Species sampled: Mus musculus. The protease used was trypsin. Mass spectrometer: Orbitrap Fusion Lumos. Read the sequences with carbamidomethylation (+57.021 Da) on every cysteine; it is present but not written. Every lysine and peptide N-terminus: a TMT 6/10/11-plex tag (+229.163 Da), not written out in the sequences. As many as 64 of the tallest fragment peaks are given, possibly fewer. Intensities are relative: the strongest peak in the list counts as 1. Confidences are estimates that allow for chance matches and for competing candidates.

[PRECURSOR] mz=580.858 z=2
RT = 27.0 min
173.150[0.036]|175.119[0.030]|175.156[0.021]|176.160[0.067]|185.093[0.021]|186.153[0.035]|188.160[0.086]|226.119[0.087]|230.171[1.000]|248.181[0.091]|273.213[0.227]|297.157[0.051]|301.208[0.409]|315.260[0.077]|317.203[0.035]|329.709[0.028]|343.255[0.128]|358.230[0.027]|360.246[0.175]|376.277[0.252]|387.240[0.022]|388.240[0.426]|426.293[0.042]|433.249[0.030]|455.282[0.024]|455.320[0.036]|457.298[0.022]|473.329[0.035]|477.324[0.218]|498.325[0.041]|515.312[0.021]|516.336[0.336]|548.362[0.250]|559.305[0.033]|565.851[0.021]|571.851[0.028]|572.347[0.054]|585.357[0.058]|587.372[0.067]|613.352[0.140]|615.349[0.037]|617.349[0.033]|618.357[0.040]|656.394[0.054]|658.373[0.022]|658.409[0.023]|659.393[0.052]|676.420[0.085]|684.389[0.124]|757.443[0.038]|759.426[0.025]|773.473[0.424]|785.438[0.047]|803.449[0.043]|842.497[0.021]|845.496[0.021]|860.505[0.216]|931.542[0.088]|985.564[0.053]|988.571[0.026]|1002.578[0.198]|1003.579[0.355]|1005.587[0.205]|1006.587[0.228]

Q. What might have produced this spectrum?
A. ASPQATK - 99%

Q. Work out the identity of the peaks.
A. 185.093 -> internal-SP, 226.119 -> internal-PQ, 230.171 -> intact tag, 273.213 -> a1, 297.157 -> internal-PQA, 301.208 -> b1, 329.709 -> y4-H2O 2+, 360.246 -> a2, 376.277 -> y1, 387.240 -> y5 2+, 388.240 -> b2, 457.298 -> a3, 477.324 -> y2, 548.362 -> y3, 571.851 -> parent-H2O 2+, 572.347 -> parent-NH3 2+, 585.357 -> a4, 613.352 -> b4, 656.394 -> a5, 658.409 -> y4-H2O, 659.393 -> y4-NH3, 676.420 -> y4, 684.389 -> b5, 757.443 -> a6, 773.473 -> y5, 785.438 -> b6, 842.497 -> y6-H2O, 860.505 -> y6

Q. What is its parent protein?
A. Protein bassoon (Bsn, O88737), residues 571 to 577.

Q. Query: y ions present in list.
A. y1, y2, y3, y4, y5 and y6.